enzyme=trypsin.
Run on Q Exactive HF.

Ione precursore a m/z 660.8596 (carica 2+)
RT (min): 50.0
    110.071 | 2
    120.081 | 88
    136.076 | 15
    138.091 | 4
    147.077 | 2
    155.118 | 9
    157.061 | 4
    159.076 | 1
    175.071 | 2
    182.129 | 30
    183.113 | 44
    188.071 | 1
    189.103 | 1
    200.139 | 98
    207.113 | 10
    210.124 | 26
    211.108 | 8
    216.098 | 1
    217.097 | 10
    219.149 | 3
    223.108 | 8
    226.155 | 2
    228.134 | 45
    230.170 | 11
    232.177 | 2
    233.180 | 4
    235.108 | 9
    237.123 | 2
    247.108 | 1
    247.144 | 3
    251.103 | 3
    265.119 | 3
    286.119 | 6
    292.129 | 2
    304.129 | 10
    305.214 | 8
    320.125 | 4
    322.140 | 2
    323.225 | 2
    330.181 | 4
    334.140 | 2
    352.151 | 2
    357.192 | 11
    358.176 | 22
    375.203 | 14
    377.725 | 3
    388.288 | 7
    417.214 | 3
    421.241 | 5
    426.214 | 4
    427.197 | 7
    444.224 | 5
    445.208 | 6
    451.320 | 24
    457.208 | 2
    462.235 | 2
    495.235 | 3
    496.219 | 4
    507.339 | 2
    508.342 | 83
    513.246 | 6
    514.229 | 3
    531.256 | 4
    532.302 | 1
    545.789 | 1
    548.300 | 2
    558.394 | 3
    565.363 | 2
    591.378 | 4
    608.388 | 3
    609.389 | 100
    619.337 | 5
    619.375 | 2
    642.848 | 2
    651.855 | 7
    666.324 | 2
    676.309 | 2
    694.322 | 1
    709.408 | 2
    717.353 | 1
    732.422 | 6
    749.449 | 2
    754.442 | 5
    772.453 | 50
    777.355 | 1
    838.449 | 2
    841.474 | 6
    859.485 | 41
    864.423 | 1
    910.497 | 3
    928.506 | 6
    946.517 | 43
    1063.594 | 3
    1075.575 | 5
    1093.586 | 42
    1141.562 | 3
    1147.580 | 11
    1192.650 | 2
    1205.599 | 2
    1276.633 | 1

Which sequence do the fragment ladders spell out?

Charge 2+ and m/z 660.8596 put the neutral mass of the precursor at 1319.705 Da.

y series, C-terminal end first, starting from the mass of water plus a proton (19.018):
y1 451.320: +432.302 = K(+304.21)
y2 508.342: +57.022 = G
y3 609.389: +101.047 = T
y4 772.453: +163.064 = Y
y5 859.485: +87.032 = S
y6 946.517: +87.032 = S
y7 1093.586: +147.069 = F
y8 1192.650: +99.064 = V
Intact peptide (MH+) less the final y ion: 128.06 = Q

b series, N-terminal residue first, counted from a proton (1.007):
b2 228.134: +227.127 = tentatively A + R, or L/I + N, or Q + V, order unknown
b3 375.203: +147.069 = F
b4 462.235: +87.032 = S

We match the spectrum to QVFSSYTGK(tmtpro), calculated mass 1319.705 Da.

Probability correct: 99%
Fragment matches:
| m/z | ion |
|---|---|
| 609.389 | y3 |
| 200.139 | a2 |
| 120.081 | Imm-F |
| 508.342 | y2 |
| 772.453 | y4 |
| 228.134 | b2 |
| 946.517 | y6 |
| 1093.586 | y7 |
| 859.485 | y5 |
| 210.124 | b2-H2O |
| 451.320 | y1 |
| 358.176 | b3-NH3 |
| 136.076 | Imm-Y |
| 375.203 | b3 |
| 357.192 | b3-H2O |
| 304.129 | FSS-H2O internal |
| 217.097 | FS-H2O internal |
| 207.113 | FS-CO internal |
| 235.108 | FS internal |
| 223.108 | SY-CO internal |
| 305.214 | cleaved tag |
| 211.108 | b2-NH3 |
| 651.855 | precursor-H2O²⁺ |
| 841.474 | y5-H2O |
| 928.506 | y6-H2O |
| 445.208 | b4-NH3 |
| 421.241 | y5-H2O²⁺ |
| 444.224 | b4-H2O |
| 754.442 | y4-H2O |
| 1075.575 | y7-H2O |
| 157.061 | SS-H2O internal |
| 591.378 | y3-H2O |
| 531.256 | b5-H2O |
| 377.725 | y4-H2O²⁺ |
| 265.119 | YT internal |
| 251.103 | SY internal |
| 219.149 | VF-CO internal |
| 247.144 | VF internal |
| 237.123 | YT-CO internal |
| 462.235 | b4 |
| 322.140 | FSS internal |
| 334.140 | SYT-H2O internal |
| 352.151 | SYT internal |
| 147.077 | SS-CO internal |
| 175.071 | SS internal |
| 1192.650 | y8 |
| 694.322 | b6-H2O |
| 247.108 | YT-H2O internal |
| 159.076 | TG internal |